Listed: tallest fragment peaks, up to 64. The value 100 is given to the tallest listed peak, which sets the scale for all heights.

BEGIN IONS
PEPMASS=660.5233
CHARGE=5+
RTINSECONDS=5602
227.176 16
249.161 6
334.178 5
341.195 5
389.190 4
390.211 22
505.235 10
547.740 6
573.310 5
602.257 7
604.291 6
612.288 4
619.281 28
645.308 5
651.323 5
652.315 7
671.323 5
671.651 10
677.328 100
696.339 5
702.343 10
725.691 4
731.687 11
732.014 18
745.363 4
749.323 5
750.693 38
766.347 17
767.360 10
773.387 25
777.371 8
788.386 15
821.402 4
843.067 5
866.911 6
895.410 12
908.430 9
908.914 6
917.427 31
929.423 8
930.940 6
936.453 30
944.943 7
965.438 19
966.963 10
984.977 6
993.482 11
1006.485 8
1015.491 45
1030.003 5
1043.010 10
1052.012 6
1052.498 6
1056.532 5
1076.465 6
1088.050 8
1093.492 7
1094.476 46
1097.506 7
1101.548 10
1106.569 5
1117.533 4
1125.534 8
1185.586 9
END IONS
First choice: no peptide assigned
Measured neutral mass: 3297.580 Da

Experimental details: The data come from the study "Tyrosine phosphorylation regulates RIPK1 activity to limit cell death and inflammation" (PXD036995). This sample is of Homo sapiens origin. Sample details: strain: HEK293T; material: cells; genotype: overexpression of Flag-tagged human RIPK1; treatment: anti-Flag pull-down of Flag-RIPK1; extract: anti-Flag immunoprecipitate, in-gel tryptic digest. Proteolysis: trypsin. The peptide ions were fragmented by HCD; the mass spectrometer was Orbitrap Fusion.